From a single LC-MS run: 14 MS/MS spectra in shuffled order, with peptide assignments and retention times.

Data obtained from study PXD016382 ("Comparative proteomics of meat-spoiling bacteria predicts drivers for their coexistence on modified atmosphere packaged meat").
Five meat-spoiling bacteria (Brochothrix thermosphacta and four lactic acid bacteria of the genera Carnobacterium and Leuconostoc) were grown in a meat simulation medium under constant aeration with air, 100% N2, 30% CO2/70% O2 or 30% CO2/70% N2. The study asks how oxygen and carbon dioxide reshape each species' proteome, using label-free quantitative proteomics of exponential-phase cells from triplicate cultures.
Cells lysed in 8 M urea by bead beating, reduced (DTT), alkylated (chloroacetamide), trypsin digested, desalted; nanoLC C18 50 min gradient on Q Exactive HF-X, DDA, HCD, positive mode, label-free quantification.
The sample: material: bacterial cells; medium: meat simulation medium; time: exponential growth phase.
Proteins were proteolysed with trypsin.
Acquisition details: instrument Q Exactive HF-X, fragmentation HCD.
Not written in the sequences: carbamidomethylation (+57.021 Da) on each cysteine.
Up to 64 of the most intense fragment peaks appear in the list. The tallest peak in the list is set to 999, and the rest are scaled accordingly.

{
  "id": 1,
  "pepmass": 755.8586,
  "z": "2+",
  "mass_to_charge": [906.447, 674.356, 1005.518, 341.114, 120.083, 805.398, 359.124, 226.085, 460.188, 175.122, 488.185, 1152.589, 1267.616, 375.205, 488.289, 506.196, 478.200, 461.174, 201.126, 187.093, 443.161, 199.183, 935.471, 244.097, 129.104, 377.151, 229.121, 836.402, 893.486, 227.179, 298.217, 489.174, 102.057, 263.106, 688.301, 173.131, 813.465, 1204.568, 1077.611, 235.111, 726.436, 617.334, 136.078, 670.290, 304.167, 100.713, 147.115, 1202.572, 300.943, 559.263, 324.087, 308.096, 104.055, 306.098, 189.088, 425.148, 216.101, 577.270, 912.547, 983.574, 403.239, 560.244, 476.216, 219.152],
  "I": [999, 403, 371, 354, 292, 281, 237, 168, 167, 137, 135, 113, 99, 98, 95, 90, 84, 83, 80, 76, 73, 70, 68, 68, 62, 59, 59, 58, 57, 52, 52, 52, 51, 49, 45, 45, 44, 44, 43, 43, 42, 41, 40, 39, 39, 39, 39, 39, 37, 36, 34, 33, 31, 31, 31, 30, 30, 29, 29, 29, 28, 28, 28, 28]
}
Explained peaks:
175.122  y1
304.167  y2
375.205  y3
488.289  y4
617.334  y5
674.356  y6
805.398  y7
906.447  y8
1005.518  y9
1152.589  y10
1267.616  y11
244.097  b2
359.124  b3
506.196  b4
226.085  b2-H2O
341.114  b3-H2O
488.185  b4-H2O
688.301  b6-H2O
102.057  a1
216.101  a2
478.200  a4
173.131  internal VT-CO
201.126  internal VT
235.111  internal DF-CO
263.106  internal DF
377.151  internal NDF
104.055  immonium M
120.083  immonium F
Best match: ENDFVTMGEIAER
Reliability: firm, 99%
RT (min): 50.1

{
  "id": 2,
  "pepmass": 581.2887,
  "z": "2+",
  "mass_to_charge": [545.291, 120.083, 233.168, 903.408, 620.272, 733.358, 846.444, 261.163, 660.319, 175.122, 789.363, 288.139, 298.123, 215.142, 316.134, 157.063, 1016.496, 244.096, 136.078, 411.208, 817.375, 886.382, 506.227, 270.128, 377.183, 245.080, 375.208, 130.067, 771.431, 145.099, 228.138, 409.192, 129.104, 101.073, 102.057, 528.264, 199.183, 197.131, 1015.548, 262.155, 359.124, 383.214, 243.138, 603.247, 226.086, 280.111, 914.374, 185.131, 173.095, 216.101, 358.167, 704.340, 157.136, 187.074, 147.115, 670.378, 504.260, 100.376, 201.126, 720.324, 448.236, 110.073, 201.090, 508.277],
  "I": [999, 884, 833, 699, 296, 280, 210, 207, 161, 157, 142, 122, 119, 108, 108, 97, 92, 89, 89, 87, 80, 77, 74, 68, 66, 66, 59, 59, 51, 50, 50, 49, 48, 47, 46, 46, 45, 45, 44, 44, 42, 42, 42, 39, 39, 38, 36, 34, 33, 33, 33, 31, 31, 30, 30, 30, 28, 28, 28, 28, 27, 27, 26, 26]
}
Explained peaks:
175.122  y1
377.183  y3
506.227  y4
620.272  y5
733.358  y6
846.444  y7
316.134  b2
603.247  y5-NH3
298.123  b2-H2O
411.208  b3-H2O
102.057  a1
288.139  a2
Best match: EWLLNESDR
Reliability: firm, 99%
Probable co-eluting peptide: FLNEDPWSR, 2+, precursor 582.29. Ions: b2 261.163, y2 262.155, b3 375.208, y3 448.236, y4 545.291, y5 660.319, y6 789.363, y7 903.408, y8 1016.496
RT (min): 46.2

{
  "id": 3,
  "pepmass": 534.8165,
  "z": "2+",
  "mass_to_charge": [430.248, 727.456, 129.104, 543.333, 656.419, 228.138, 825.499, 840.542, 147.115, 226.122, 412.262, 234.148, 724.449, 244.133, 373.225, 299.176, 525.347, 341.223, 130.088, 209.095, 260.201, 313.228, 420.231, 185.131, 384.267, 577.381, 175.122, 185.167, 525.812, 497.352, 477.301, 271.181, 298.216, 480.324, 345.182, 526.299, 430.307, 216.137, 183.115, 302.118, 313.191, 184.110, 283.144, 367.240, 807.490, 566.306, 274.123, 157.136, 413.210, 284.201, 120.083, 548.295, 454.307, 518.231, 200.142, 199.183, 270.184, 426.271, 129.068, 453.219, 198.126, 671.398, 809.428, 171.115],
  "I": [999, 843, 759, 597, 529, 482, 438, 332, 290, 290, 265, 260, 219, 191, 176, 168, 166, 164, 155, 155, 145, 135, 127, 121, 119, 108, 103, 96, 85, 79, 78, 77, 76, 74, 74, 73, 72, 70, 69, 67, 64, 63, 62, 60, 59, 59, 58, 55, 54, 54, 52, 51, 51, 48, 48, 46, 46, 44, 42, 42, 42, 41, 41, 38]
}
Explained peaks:
147.115  y1
260.201  y2
430.307  y4
577.381  y5
724.449  y6
825.499  y7
477.301  y8^2
244.133  b2
345.182  b3
809.428  b7
129.104  y1-H2O
130.088  y1-NH3
807.490  y7-H2O
226.122  b2-H2O
216.137  a2
525.812  prec-H2O^2
526.299  prec-NH3^2
284.201  internal GLI
453.219  internal TFFG
120.083  immonium F
Best match: DKTFFGLIK
Reliability: firm, 99%
RT (min): 52.6

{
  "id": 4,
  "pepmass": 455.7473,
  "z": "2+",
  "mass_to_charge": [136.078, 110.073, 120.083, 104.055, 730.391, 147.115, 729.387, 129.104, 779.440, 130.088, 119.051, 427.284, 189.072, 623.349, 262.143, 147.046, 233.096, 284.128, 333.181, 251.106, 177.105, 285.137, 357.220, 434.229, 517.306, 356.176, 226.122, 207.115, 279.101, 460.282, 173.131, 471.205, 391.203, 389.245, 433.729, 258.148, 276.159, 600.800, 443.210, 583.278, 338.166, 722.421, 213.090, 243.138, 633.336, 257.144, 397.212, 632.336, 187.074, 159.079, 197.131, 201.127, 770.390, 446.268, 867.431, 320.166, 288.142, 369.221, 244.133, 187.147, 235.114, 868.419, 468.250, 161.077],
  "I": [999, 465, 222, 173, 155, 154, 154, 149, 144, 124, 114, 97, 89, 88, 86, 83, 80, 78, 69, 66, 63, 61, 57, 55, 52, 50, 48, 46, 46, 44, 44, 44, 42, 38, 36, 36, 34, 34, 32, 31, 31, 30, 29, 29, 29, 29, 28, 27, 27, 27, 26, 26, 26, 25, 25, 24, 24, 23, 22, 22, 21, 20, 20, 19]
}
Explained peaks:
147.115  y1
276.159  y2
389.245  y3
460.282  y4
623.349  y5
722.421  y6
779.440  y7
189.072  b2
288.142  b3
129.104  y1-H2O
130.088  y1-NH3
258.148  y2-H2O
161.077  a2
320.166  internal GVY
391.203  internal GVYA
104.055  immonium M
136.078  immonium Y
Best match: MGVYALEK
Reliability: firm, 99%
Probable co-eluting peptide: YDAFHPDALADK, 3+, precursor 454.89. Ions: y2 262.143, b2 279.101, y3 333.181, y4 446.268, y5 517.306, y6 632.336, y7 729.387
RT (min): 40.4

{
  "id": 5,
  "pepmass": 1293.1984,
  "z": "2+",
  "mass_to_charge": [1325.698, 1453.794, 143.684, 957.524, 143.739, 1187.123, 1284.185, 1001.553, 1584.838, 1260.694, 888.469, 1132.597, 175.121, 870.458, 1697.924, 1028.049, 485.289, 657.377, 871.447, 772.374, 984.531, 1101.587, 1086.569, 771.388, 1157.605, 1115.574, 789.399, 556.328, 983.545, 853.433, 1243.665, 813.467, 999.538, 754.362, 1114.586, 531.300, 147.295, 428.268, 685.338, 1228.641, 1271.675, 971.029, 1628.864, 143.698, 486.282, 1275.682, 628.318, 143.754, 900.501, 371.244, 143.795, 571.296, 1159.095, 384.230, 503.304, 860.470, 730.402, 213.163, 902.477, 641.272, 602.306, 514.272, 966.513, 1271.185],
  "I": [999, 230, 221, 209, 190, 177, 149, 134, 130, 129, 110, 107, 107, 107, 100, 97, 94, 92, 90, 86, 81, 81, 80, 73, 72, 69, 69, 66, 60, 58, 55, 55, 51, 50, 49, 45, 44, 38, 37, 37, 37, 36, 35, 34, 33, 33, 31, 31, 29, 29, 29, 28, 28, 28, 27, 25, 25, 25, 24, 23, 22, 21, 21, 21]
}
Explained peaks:
175.121  y1
371.244  y3
428.268  y4
485.289  y5
556.328  y6
657.377  y7
813.467  y9
900.501  y10
957.524  y11
1086.569  y12
1157.605  y13
1228.641  y14
1325.698  y15
1453.794  y16
1584.838  y17
1697.924  y18
971.029  y21^2
999.538  y22^2
1028.049  y23^2
1101.587  y24^2
1187.123  y26^2
1243.665  y27^2
213.163  b2
384.230  b4
531.300  b5
789.399  b9
888.469  b10
1001.553  b11
1132.597  b12
1260.694  b13
1628.864  b17
514.272  b5-NH3
571.296  b6-NH3
628.318  b7-NH3
685.338  b8-NH3
771.388  b9-H2O
772.374  b9-NH3
870.458  b10-H2O
871.447  b10-NH3
983.545  b11-H2O
984.531  b11-NH3
1114.586  b12-H2O
1115.574  b12-NH3
503.304  a5
860.470  a10
1284.185  prec-H2O^2
Best match: VLGNFGGGSVLMKPAAEGSGVTAGGPVR
Reliability: firm, 99%
RT (min): 49.4

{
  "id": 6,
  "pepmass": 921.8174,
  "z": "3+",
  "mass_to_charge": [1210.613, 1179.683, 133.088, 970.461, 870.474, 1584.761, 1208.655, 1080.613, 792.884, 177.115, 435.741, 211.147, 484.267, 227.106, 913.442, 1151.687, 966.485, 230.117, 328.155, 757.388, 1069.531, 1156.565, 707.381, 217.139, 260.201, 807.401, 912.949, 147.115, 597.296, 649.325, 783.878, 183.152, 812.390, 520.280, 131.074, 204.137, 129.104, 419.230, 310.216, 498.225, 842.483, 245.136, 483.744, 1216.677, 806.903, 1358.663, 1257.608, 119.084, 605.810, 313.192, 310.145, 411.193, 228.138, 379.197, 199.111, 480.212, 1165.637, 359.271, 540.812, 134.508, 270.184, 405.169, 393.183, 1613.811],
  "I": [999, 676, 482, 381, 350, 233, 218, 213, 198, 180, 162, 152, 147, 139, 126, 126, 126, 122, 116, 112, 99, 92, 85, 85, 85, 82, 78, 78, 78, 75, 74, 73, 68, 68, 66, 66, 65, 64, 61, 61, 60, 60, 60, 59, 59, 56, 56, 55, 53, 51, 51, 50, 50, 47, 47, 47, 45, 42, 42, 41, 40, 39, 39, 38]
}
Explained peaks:
147.115  y1
204.137  y2
419.230  y4
520.280  y5
649.325  y6
812.390  y7
913.442  y8
970.461  y9
1069.531  y10
1156.565  y11
1257.608  y12
1358.663  y13
1584.761  y15
792.884  y15^2
757.388  b7
379.197  b7^2
870.474  b8
435.741  b8^2
484.267  b9^2
1080.613  b10
540.812  b10^2
1179.683  b11
129.104  y1-H2O
783.878  y15-H2O^2
842.483  a8
1151.687  a11
183.152  internal LP-CO
199.111  internal PE-CO
211.147  internal LP
227.106  internal PE
228.138  internal IN
310.145  internal PET-H2O
310.216  internal PLV
328.155  internal PET
Best match: RGAINMNLPLVPETTSVGTYETSQGK
Reliability: firm, 99%
RT (min): 53.2

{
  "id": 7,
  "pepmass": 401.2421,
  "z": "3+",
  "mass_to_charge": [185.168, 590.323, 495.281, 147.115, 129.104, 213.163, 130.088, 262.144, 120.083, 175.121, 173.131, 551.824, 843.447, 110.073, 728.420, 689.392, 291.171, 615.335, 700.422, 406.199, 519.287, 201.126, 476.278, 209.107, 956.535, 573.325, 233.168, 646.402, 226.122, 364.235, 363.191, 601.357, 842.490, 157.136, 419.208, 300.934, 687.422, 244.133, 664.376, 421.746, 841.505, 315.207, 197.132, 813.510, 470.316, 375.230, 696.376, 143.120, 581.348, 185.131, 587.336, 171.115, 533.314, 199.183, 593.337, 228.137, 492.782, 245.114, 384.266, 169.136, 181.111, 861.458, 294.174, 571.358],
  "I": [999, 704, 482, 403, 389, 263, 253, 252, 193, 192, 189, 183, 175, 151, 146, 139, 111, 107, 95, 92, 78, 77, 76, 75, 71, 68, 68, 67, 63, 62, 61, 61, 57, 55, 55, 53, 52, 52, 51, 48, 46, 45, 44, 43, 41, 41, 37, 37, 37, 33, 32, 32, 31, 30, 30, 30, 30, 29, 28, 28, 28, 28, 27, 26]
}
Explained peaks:
147.115  y1
262.144  y2
375.230  y3
571.358  y5
364.235  y6^2
842.490  y7
421.746  y7^2
495.281  y8^2
551.824  y9^2
213.163  b2
728.420  b6
129.104  y1-H2O
130.088  y1-NH3
244.133  y2-H2O
245.114  y2-NH3
185.168  a2
700.422  a6
601.357  prec^2
169.136  internal PV-CO
197.132  internal PV
419.208  internal FDR
120.083  immonium F
Best match: VLFDRPVIDK
Reliability: firm, 99%
RT (min): 42.1

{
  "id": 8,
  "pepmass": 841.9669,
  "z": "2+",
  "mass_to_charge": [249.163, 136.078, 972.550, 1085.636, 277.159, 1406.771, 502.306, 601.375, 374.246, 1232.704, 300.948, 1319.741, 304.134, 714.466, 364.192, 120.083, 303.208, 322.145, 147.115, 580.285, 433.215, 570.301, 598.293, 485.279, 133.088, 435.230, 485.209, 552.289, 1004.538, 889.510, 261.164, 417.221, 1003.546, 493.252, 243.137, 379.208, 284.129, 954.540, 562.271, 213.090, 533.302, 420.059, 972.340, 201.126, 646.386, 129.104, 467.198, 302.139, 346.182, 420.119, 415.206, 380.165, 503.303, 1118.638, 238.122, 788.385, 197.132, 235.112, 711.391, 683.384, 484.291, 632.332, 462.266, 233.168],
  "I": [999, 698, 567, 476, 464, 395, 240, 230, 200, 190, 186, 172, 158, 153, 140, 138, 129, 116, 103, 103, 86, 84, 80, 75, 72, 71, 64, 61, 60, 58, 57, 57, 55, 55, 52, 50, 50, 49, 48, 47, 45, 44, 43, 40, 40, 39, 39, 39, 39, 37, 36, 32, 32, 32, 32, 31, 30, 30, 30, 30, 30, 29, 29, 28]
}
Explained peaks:
147.115  y1
303.208  y3
374.246  y4
502.306  y5
601.375  y6
714.466  y7
972.550  y9
1085.636  y10
1232.704  y11
1319.741  y12
1406.771  y13
277.159  b2
364.192  b3
598.293  b5
129.104  y1-H2O
485.279  y5-NH3
954.540  y9-H2O
346.182  b3-H2O
433.215  b4-H2O
580.285  b5-H2O
249.163  a2
570.301  a5
201.126  internal LS
233.168  internal FI-CO
235.112  internal SF
243.137  internal IE
261.164  internal FI
304.134  internal SSF-H2O
322.145  internal SSF
435.230  internal LSSF
120.083  immonium F
136.078  immonium Y
Best match: YLSSFIEELVQAGVK
Reliability: firm, 99%
RT (min): 66.9

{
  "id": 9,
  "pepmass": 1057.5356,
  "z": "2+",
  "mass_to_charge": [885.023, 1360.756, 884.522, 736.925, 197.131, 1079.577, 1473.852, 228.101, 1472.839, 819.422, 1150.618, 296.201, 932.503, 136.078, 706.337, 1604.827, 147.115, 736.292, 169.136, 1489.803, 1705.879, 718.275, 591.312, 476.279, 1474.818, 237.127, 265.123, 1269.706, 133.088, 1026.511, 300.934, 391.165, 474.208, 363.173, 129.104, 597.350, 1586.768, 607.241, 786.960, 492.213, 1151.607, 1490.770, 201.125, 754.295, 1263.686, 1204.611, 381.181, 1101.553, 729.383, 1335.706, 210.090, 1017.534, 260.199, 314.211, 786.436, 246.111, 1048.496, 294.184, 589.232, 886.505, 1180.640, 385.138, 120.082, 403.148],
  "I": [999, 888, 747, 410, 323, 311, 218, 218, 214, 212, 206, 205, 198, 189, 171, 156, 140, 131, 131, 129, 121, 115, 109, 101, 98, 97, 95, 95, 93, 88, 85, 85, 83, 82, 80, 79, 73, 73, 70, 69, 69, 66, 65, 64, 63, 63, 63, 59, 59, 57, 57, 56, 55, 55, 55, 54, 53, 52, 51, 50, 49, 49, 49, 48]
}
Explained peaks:
147.115  y1
260.199  y2
476.279  y4
591.312  y5
706.337  y6
819.422  y7
932.503  y8
1079.577  y9
1150.618  y10
1360.756  y12
1489.803  y13
1604.827  y14
1705.879  y15
246.111  b3
754.295  b7
129.104  y1-H2O
228.101  b3-H2O
391.165  b4-H2O
492.213  b5-H2O
607.241  b6-H2O
736.292  b7-H2O
237.127  internal TY-CO
265.123  internal TY
120.082  immonium F
136.078  immonium Y
Best match: GSTYTDEPLAFLLDDSEIK
Reliability: good, 90%
RT (min): 64.9

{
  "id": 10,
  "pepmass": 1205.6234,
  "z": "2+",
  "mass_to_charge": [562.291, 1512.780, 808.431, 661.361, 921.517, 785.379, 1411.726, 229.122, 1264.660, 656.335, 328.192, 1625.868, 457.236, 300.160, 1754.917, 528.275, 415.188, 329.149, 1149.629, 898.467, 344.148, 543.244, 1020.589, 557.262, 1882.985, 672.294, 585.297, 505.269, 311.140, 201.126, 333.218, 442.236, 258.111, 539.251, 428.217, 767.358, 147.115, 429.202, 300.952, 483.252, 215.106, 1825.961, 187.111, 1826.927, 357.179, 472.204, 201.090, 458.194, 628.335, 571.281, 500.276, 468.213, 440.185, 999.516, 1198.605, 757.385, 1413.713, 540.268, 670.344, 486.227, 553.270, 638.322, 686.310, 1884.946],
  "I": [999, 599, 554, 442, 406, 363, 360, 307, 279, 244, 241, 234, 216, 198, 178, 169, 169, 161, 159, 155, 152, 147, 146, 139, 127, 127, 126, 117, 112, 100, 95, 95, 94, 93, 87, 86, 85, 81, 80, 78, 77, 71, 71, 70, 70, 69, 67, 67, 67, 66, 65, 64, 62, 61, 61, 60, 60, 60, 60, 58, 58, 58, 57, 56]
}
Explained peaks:
147.115  y1
333.218  y3
505.269  y5
562.291  y6
661.361  y7
808.431  y8
921.517  y9
1020.589  y10
1149.629  y11
1264.660  y12
1411.726  y13
1512.780  y14
1625.868  y15
1754.917  y16
1825.961  y17
1882.985  y18
229.122  b2
328.192  b3
457.236  b4
528.275  b5
585.297  b6
656.335  b7
785.379  b8
898.467  b9
999.516  b10
638.322  b7-H2O
201.126  a2
500.276  a5
628.335  a7
757.385  a8
187.111  internal SV
201.090  internal EA
215.106  internal DV
258.111  internal EAG
300.160  internal VEA
329.149  internal EAGA
344.148  internal DVE
415.188  internal DVEA
Best match: LDVEAGAEITFDEVLFVGGDSVK
Reliability: firm, 99%
RT (min): 69.2

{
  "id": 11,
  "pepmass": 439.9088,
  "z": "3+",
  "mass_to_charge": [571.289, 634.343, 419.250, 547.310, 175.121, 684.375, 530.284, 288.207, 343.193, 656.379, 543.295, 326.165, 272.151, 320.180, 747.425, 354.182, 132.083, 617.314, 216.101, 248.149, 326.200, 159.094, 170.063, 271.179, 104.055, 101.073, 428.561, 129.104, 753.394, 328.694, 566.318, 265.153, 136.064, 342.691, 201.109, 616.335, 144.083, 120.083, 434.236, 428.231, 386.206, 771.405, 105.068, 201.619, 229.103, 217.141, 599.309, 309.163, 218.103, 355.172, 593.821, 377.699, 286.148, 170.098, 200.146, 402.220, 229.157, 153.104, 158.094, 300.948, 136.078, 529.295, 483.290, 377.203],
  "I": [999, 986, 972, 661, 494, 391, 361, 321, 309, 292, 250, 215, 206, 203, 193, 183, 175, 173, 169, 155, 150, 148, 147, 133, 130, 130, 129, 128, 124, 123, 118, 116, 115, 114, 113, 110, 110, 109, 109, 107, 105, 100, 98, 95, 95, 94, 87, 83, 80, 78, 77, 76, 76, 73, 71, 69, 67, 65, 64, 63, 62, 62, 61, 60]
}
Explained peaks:
175.121  y1
288.207  y2
419.250  y3
547.310  y4
634.343  y5
747.425  y6
566.318  y9^2
343.193  b2
571.289  b4
286.148  b4^2
684.375  b5
342.691  b5^2
771.405  b6
386.206  b6^2
158.094  y1-NH3
271.179  y2-NH3
402.220  y3-NH3
530.284  y4-NH3
616.335  y5-H2O
617.314  y5-NH3
309.163  y5-NH3^2
326.165  b2-NH3
753.394  b6-H2O
377.203  b6-H2O^2
543.295  a4
656.379  a5
434.236  prec-NH3^3
201.109  internal PM-CO
216.101  internal SQ
229.103  internal PM
101.073  immonium Q
104.055  immonium M
159.094  immonium W
Best match: WRPMLSQMLR
Reliability: firm, 99%
RT (min): 50.2

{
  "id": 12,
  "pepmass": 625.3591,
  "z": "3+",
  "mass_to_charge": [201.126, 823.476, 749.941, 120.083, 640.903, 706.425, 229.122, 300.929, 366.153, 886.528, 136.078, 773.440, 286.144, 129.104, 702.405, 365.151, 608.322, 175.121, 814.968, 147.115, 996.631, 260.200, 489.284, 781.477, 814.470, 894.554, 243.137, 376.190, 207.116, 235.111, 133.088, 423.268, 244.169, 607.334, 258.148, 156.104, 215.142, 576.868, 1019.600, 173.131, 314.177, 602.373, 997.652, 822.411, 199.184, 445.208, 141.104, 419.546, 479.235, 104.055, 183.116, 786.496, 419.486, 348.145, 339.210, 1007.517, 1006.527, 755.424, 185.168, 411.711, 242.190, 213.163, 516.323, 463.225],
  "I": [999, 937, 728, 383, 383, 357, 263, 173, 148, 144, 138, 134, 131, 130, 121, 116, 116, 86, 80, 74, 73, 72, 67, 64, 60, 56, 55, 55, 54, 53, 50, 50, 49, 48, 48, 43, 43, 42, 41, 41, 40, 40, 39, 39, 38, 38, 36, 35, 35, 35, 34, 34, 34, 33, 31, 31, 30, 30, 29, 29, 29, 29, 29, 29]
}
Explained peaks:
175.121  y1
489.284  y4
602.373  y5
786.496  y7
996.631  y9
576.868  y10^2
640.903  y12^2
706.425  y13^2
749.941  y14^2
823.476  y15^2
229.122  b2
376.190  b3
463.225  b4
814.470  y15-H2O^2
814.968  y15-NH3^2
445.208  b4-H2O
479.235  b9-H2O^2
201.126  a2
207.116  internal FS-CO
235.111  internal FS
348.145  internal FSM-H2O
366.153  internal FSM
104.055  immonium M
120.083  immonium F
Best match: DIFSMGARPIALLNSLR
Reliability: firm, 99%
RT (min): 63.9

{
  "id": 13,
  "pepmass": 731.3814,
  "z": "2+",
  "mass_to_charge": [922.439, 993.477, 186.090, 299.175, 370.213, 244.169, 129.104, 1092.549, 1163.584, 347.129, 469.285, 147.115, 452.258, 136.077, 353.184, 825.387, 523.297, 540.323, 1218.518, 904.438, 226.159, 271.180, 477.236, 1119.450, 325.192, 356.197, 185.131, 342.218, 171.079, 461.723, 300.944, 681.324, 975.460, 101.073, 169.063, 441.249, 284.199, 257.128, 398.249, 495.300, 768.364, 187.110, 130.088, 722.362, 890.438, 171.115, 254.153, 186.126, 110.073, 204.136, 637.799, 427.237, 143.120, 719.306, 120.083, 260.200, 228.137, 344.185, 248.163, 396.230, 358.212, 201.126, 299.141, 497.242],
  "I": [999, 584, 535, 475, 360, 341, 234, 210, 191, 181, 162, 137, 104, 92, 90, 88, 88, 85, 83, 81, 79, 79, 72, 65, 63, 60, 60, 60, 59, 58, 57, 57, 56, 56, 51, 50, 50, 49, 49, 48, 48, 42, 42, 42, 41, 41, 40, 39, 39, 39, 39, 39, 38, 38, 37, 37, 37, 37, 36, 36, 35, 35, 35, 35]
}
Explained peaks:
147.115  y1
204.136  y2
477.236  y5
681.324  y7
768.364  y8
825.387  y9
922.439  y10
461.723  y10^2
993.477  y11
497.242  y11^2
1092.549  y12
1163.584  y13
186.090  b2
299.175  b3
370.213  b4
469.285  b5
540.323  b6
129.104  y1-H2O
130.088  y1-NH3
186.126  y2-H2O
187.110  y2-NH3
975.460  y11-H2O
169.063  b2-NH3
353.184  b4-NH3
452.258  b5-NH3
523.297  b6-NH3
271.180  a3
342.218  a4
143.120  internal AV-CO
171.115  internal AV
185.131  internal IA
228.137  internal NI
284.199  internal IAV
299.141  internal PGSG
325.192  internal VAPG
120.083  immonium F
Best match: ANIAVAPGSGFGSEGK
Reliability: firm, 99%
RT (min): 40.6

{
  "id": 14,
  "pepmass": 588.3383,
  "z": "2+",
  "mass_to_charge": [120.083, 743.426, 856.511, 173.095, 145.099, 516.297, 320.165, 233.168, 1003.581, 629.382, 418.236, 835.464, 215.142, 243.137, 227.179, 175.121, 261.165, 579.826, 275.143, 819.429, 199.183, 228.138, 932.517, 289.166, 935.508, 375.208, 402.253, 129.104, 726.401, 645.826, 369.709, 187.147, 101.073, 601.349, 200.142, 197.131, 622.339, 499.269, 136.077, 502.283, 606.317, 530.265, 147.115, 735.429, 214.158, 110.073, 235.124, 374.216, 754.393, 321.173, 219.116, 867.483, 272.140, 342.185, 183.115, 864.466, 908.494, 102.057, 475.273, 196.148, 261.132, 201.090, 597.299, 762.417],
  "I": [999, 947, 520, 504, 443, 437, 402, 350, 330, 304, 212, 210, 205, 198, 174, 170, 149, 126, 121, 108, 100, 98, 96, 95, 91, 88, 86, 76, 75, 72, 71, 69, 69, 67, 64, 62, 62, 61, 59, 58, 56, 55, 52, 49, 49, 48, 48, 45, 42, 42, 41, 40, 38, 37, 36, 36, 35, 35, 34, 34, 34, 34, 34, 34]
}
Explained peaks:
175.121  y1
289.166  y2
402.253  y3
516.297  y4
629.382  y5
743.426  y6
856.511  y7
1003.581  y8
173.095  b2
320.165  b3
272.140  y2-NH3
499.269  y4-NH3
726.401  y6-NH3
530.265  b5-NH3
145.099  a2
579.826  prec-NH3^2
200.142  internal LN-CO
219.116  internal AF
228.138  internal LN
233.168  internal FL-CO
261.165  internal FL
375.208  internal FLN
120.083  immonium F
Best match: TAFLNININR
Reliability: firm, 99%
Probable co-eluting peptide: QLAELFNVSR, 2+, precursor 588.83. Ions: y5 622.339, y6 735.429, y7 864.466, y8 935.508
RT (min): 51.9